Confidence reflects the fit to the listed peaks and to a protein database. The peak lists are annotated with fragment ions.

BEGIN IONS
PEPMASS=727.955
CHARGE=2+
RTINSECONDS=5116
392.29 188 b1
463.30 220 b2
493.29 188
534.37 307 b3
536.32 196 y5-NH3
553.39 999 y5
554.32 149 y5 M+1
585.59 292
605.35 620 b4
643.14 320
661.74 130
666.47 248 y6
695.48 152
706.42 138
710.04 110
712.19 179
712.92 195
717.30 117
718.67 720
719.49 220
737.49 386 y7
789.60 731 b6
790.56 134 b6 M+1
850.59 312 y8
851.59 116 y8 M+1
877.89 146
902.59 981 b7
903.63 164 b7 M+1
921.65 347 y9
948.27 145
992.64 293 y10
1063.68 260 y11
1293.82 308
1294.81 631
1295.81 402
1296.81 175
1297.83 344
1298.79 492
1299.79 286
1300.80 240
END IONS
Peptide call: [+304.2071]-SAAAIALPPIAR
Certainty: confident, 99%
PTMs: a TMTpro tag on the N-terminus
Chemical formula: C60[13C]7H116N16[15N]2O17
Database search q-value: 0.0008
Species: Rattus norvegicus
Order not shown by the fragments: P8-R12

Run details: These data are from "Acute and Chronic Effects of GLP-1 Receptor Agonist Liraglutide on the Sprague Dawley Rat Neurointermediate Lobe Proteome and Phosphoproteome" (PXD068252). Taxonomy: Rattus norvegicus. Sample conditions: material: neurointermediate lobe of pituitary; strain: Sprague Dawley; fraction: 10. Proteins were proteolysed with trypsin. Measured on Orbitrap Fusion Lumos (CID). The fragment scans are low resolution (about ±0.5 m/z).